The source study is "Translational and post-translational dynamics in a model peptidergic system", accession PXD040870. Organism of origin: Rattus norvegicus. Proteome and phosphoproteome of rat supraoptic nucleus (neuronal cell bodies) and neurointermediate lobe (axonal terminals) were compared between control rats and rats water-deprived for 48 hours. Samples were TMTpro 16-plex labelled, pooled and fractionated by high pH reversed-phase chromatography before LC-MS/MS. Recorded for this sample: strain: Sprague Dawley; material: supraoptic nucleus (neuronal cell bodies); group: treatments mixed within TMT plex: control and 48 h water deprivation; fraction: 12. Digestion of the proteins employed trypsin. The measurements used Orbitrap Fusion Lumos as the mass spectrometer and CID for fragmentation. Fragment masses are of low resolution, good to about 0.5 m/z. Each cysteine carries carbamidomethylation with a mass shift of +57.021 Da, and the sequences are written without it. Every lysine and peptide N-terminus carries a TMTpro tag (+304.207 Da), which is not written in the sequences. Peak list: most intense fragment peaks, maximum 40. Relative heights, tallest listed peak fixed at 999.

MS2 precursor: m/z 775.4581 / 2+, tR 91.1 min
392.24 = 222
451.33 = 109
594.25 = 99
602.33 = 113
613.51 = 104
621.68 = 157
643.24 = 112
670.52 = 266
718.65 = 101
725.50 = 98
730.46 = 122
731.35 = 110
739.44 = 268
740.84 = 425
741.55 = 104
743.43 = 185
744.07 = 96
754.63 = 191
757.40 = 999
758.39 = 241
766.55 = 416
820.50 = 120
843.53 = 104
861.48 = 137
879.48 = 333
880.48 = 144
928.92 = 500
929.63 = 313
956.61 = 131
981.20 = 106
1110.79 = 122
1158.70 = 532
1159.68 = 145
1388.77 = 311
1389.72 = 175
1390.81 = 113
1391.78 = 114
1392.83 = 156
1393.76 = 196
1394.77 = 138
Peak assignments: 392.24 b1 | 594.25 y5 | 730.46 b4 | 766.55 parent-H2O++ | 820.50 y7 | 843.53 b5 | 956.61 b6 | 1158.70 y10 | 1159.68 y10 isotope
Ranked matches:
- SPQLLIYAANR | 90%
Mods: only the fixed ones
Chemical formula: C64[13C]7H117N17[15N]2O19
Error: +4.4 ppm
Share of listed intensity explained: 22%
Cleavages seen: 4 of 10
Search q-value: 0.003
From protein: Ig-like domain-containing protein (A0ABK0L6V6)